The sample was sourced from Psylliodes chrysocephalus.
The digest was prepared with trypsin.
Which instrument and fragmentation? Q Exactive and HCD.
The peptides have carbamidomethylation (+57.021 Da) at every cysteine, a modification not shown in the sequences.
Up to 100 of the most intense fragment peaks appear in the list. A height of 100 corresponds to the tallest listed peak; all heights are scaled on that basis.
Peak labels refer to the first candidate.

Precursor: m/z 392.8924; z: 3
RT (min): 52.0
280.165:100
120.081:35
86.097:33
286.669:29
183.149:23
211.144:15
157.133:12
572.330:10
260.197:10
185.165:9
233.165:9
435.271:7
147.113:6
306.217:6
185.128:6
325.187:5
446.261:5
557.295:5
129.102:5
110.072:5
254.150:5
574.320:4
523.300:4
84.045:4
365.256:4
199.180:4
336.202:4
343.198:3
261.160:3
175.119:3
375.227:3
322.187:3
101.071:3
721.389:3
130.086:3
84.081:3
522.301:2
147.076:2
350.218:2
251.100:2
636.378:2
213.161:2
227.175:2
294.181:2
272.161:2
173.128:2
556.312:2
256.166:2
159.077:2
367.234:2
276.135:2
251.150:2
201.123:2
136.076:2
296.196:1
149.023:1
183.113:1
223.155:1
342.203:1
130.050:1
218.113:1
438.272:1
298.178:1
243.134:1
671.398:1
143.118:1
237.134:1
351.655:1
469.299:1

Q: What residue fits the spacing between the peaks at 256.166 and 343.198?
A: The spacing of 87.032 matches serine (S), whose residue mass is 87.032.

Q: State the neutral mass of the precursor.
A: 1175.655 Da = 3 × (m/z − 1.00728).

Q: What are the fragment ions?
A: 84.045 is imm(Q-NH3); 84.081 is imm(K-NH3); 86.097 is imm(L/I); 101.071 is imm(Q); 120.081 is imm(F); 129.102 is y1-H2O; 130.086 is y1-NH3; 147.113 is y1; 157.133 is a2; 185.128 is b2; 254.150 is int. IAS-H2O; 256.166 is b3; 260.197 is y2; 272.161 is int. IAS; 325.187 is b4-H2O; 343.198 is b4; 375.227 is y3; 438.272 is b5-H2O; 446.261 is y4; 556.312 is y5-H2O; 557.295 is y5-NH3; 574.320 is y5; 721.389 is y6

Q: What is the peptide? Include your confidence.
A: AIASLFQADLK (0.99)

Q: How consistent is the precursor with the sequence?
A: The calculated value is m/z 392.8923, and the resulting error is +0.3 ppm.

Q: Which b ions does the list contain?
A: b2, b3 and b4.

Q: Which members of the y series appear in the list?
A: y1, y2, y3, y4, y5 and y6.

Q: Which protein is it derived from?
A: Apolipophorin (PSYICH_LOCUS3168, A0A9P0CET2), residues 141 to 151.